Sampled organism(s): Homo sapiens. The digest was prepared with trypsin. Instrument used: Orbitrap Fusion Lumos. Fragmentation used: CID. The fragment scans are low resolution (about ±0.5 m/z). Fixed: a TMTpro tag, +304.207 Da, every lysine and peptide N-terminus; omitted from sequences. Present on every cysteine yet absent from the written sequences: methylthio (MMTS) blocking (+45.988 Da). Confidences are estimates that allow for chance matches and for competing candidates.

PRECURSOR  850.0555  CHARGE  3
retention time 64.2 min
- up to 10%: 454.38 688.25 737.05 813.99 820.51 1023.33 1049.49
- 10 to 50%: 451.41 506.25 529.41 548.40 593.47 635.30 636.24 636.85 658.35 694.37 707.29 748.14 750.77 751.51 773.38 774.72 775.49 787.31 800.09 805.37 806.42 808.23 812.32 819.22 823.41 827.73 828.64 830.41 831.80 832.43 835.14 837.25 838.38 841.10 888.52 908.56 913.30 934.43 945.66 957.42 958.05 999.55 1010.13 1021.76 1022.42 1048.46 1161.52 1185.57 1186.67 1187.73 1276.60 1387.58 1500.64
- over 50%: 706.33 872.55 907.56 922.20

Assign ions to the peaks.
506.25 is y4 | 635.30 is y5 +E | 706.33 is y6 +A | 805.37 is y7 +V | 934.43 is y8 +E | 1048.46 is y9 +N | 1161.52 is y10 +I | 1276.60 is y11 +D | 907.56 is b6 | 1185.57 is b8 +DY | 1387.58 is b10 +SD | 694.37 is b10 2+ | 1500.64 is b11 +I | 750.77 is b11 2+ | 872.55 is b13 2+ +NE | 922.20 is b14 2+ +V | 957.42 is b15 2+ +A | 1187.73 is b19 2+ | 688.25 is y6-H2O | 1022.42 is b7 or b16 2+ | 636.24 is y5 isotope | 707.29 is y6 isotope | 806.42 is y7 isotope | 908.56 is b6 isotope | 1049.49 is y9 isotope | 1186.67 is b8 isotope

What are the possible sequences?
STEDAVDYSDINEVAEDESR
Conf.: 0.99

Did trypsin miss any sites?
None present.